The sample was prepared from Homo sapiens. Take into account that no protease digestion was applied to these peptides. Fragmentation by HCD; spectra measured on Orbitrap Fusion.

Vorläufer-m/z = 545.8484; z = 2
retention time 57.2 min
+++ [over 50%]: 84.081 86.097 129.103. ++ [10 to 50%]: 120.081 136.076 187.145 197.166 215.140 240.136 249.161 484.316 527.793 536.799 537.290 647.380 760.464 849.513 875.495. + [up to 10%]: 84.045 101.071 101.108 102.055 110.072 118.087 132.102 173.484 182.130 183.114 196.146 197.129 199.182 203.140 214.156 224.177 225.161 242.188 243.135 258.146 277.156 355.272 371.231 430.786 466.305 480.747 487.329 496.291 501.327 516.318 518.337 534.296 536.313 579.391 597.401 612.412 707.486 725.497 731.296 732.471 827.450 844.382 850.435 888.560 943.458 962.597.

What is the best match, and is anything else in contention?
{"KILEKIYLA": "99%"}

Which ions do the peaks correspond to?
84.045 Imm-E-H2O
84.081 Imm-K-NH3
86.097 Imm-L/I
101.108 a1
102.055 Imm-E
136.076 Imm-Y
203.140 y2
224.177 b2-H2O
225.161 b2-NH3
242.188 b2
355.272 b3
371.231 internal LEK
466.305 b4-H2O
484.316 b4
501.327 b8(2+)
518.337 internal KIYL
534.296 internal EKIY
612.412 b5
707.486 b6-H2O
725.497 b6
849.513 y7
888.560 b7
962.597 y8

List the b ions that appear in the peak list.
b2, b3, b4, b5, b6, b7 and b8.

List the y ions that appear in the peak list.
y2, y7 and y8.